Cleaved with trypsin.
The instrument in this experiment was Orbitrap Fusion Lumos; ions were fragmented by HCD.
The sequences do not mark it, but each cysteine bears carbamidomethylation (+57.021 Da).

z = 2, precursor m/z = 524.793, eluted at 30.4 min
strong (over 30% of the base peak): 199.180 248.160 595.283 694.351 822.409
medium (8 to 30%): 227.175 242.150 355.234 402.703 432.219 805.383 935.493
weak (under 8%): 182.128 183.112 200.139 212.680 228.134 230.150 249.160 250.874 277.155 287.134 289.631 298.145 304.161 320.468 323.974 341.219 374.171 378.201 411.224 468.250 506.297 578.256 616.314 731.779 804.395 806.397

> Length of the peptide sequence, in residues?
The peptide is 8 residues long.

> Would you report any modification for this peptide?
No reportable modification.

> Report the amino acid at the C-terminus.
That is arginine (R).

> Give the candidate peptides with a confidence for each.
ILQVYQER
Estimated confidence: confident, 99%
Not ruled out: nothing close

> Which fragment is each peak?
199.180	a2
200.139	QV-CO internal
227.175	b2
228.134	QV internal
242.150	LQ internal
287.134	y2-NH3
289.631	y4-NH3^2
298.145	y4^2
304.161	y2
341.219	LQV internal
355.234	b3
402.703	y6-H2O^2
432.219	y3
468.250	y7^2
578.256	y4-NH3
595.283	y4
694.351	y5
804.395	y6-H2O
805.383	y6-NH3
822.409	y6
935.493	y7

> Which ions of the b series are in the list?
b2 and b3.

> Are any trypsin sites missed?
Count: 0.